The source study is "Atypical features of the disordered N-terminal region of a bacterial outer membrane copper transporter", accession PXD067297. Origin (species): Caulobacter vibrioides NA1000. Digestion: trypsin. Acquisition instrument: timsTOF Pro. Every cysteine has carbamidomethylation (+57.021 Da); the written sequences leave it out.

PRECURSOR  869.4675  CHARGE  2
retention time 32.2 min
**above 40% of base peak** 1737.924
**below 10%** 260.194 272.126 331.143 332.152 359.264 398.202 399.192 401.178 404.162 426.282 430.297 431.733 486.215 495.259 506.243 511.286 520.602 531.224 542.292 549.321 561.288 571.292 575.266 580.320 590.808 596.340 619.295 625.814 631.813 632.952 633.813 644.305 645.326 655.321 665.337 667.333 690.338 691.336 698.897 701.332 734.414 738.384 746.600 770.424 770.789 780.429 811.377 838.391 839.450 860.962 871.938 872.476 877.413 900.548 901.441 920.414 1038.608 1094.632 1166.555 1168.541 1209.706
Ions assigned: [(260.194, "y2 +LK"), (359.264, "y3 +V"), (430.297, "y4 +A"), (900.548, "y9"), (1094.632, "y11 +GH"), (272.126, "b3 +AQ(deam)A"), (531.224, "b6 +AMG"), (644.305, "b7 +I"), (701.332, "b8 +G"), (838.391, "b9 +H"), (1166.555, "b12 +VQT"), (619.295, "b13^2 +A"), (690.338, "b15^2 +AA"), (920.414, "b10-NH3"), (575.266, "b12-NH3^2"), (860.962, "precursor-NH3^2"), (1737.924, "precursor")]
Peptide: AQ(deam)AAMGIGHVQTAAAVLK, 90%
Modifications: deamidation on Q2 | Calculated monoisotopic mass: 1736.9243 Da | Matched intensity: 56% | Observed mass: 1736.920 Da | Order not fixed by the main ion series: A1-A3, A4-G6, V10-T12, L17-K18